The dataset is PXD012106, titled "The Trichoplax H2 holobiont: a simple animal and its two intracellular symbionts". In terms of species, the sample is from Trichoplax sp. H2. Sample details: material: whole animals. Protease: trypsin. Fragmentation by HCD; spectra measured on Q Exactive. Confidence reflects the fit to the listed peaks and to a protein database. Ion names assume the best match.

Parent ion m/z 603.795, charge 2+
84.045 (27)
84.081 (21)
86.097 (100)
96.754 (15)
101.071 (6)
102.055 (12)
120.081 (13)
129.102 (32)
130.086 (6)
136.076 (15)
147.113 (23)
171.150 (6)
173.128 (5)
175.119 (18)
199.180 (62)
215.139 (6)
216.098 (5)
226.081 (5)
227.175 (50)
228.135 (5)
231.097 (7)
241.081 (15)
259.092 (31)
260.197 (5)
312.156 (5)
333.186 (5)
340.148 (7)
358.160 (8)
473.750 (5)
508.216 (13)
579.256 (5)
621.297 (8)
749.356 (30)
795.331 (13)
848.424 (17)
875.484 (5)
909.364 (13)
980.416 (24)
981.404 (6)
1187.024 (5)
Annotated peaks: 175.119 (y1) | 333.186 (y3) | 579.256 (y5) | 795.331 (y7) | 909.364 (y8) | 980.416 (y9) | 227.175 (b2) | 199.180 (a2) | 84.045 (imm E-H2O) | 86.097 (imm L/I) | 102.055 (imm E)
Matches:
  LLANSEMDASR	probable
Modified residues: none
Monoisotopic mass: 1205.5710 Da
Intensity explained: 50%
Measured neutral mass: 1205.575 Da
Probably mixed in: EEVVGAISNC[Carbamidomethyl]K/2 at m/z 603.30, with 147.113 (y1) | 259.092 (b2) | 358.160 (b3) | 508.216 (y4) | 621.297 (y5) | 749.356 (y7) | 848.424 (y8)